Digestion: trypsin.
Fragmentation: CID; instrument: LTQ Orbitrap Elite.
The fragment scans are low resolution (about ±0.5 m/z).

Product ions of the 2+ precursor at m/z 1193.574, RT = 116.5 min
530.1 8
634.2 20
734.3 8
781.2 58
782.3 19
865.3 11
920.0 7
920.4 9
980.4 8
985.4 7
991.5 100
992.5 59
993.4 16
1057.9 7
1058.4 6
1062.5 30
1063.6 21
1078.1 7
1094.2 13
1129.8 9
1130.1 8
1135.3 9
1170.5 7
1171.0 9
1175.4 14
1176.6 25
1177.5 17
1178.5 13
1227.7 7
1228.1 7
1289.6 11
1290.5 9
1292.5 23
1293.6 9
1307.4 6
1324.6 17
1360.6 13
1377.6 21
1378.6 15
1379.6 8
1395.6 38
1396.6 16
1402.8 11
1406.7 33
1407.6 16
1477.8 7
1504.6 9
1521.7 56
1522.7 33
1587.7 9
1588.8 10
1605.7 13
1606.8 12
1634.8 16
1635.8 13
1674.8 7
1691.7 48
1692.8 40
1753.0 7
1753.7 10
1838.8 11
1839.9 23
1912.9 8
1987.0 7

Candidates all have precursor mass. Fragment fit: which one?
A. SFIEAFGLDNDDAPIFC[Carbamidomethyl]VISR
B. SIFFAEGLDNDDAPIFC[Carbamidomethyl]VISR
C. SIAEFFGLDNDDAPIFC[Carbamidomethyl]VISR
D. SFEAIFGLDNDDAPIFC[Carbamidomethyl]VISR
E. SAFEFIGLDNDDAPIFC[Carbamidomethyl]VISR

C, sequence SIAEFFGLDNDDAPIFC[Carbamidomethyl]VISR. Totals of matched b and y ions: 20 for A, 18 for B, 22 for C, 20 for D and 18 for E.

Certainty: confident
Fragment matches: 530.1 b5-H2O, 634.2 y5, 734.3 b7-H2O, 781.2 y6, 782.3 y6 isotope, 865.3 b8, 920.4 y16^2, 980.4 b9, 991.5 y8, 992.5 y8 isotope, 1057.9 y18^2, 1062.5 y9, 1063.6 y9 isotope, 1292.5 y11, 1293.6 y11 isotope, 1307.4 b12-NH3, 1324.6 b12, 1377.6 b13-H2O, 1395.6 b13, 1396.6 b13 isotope, 1406.7 y12, 1407.6 y12 isotope, 1504.6 y13-NH3, 1521.7 y13, 1522.7 y13 isotope, 1587.7 b15-H2O, 1605.7 b15, 1606.8 b15 isotope, 1634.8 y14, 1635.8 y14 isotope, 1674.8 y15-NH3, 1691.7 y15, 1692.8 y15 isotope, 1753.0 b16, 1838.8 y16, 1912.9 b17